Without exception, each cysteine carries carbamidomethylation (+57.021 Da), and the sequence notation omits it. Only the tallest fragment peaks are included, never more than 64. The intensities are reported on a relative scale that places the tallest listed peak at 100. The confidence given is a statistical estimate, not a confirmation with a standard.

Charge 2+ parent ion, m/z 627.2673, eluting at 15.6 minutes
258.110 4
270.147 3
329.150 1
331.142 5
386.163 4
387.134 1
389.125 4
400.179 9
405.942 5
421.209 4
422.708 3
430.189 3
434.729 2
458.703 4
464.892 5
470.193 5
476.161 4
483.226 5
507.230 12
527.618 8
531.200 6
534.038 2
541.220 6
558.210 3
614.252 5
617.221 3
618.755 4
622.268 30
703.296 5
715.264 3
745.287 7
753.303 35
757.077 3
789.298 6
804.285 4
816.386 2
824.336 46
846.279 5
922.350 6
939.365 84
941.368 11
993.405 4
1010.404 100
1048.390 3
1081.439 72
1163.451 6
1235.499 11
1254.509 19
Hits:
* TAAADAMDSASDK (confident)
Chemical formula: C48H80N14O23S
Calculated mass: 1252.5241 Da
Error: -3.3 ppm
Explained intensity: 70%
Residues the ladder does not order: T1-A2, S9-K13
Peaks accounted for:
430.19  b5+
470.19  y9++
507.23  y5+
541.22  y11++
614.25  b7-H2O+
618.76  precursor-NH3++
622.27  y6+
753.30  y7+
824.34  y8+
922.35  y9-NH3+
939.37  y9+
1010.40  y10+
1081.44  y11+

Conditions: Protease for the digest: trypsin. The data come from timsTOF Pro.